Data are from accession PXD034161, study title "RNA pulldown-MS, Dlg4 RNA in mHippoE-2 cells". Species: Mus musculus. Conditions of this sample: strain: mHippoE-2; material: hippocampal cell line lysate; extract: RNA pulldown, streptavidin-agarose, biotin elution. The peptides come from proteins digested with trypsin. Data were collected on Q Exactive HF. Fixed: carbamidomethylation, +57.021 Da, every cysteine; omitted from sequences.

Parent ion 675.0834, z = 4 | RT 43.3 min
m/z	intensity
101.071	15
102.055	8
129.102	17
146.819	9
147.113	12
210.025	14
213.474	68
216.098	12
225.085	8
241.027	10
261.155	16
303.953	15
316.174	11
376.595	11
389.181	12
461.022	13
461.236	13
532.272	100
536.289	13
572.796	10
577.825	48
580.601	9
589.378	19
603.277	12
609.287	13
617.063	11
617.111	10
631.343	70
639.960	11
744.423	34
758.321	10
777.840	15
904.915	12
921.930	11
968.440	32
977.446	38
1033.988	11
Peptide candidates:
* ENSKNEESKHNQELASQLVAAENK	fairly high
Modified residues: none | Theoretical neutral mass: 2696.3002 Da | Precursor mass error: +1.6 ppm | Intensity explained: 55% | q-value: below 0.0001
Ions assigned:
101.071	15	imm. Q
102.055	8	a(1)
129.102	17	y(1)-H2O
146.819	9	?
147.113	12	y(1)
210.025	14	?
213.474	68	?
216.098	12	a(2)
225.085	8	?
241.027	10	?
261.155	16	y(2)
303.953	15	?
316.174	11	y(6)++
376.595	11	?
389.181	12	?
461.022	13	?
461.236	13	y(4)
532.272	100	y(5)
536.289	13	?
572.796	10	?
577.825	48	?
580.601	9	?
589.378	19	?
603.277	12	?
609.287	13	b(16)+++
617.063	11	?
617.111	10	?
631.343	70	y(6)
639.960	11	?
744.423	34	y(7)
758.321	10	?
777.840	15	b(13)++
904.915	12	?
921.930	11	?
968.440	32	b(17)-H2O++
977.446	38	b(17)++
1033.988	11	b(18)++